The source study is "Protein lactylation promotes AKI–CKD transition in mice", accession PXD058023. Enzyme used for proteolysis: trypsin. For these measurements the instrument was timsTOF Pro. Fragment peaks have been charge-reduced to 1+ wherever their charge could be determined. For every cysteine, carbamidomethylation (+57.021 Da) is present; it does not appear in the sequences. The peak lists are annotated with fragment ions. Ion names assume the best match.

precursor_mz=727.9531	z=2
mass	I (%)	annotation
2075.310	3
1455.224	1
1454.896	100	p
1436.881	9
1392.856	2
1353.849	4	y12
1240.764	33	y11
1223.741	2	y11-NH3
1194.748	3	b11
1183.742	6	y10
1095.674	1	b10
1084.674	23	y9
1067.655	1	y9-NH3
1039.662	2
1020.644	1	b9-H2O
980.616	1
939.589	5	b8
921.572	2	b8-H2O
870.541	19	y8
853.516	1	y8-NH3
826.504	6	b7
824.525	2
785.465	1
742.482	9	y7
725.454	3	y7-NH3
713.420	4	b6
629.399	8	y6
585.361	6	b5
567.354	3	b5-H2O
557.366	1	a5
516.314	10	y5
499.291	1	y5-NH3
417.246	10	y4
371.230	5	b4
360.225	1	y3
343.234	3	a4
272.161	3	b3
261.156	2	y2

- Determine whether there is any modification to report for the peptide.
  Yes. The peptide carries the following: hydroxyisobutyrylation on K5.

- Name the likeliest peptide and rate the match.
  TLGVK[+86.0368]QLIVGVNK 90%

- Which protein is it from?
  Elongation factor 1-alpha 1 (Eef1a1, P10126), residues 142 to 154; it is shared, with other genes numbering 1.

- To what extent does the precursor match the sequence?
  By calculation the m/z is 727.9507, which means an error of +3.3 ppm.

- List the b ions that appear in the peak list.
  b3, b4, b5, b6, b7, b8, b10 and b11.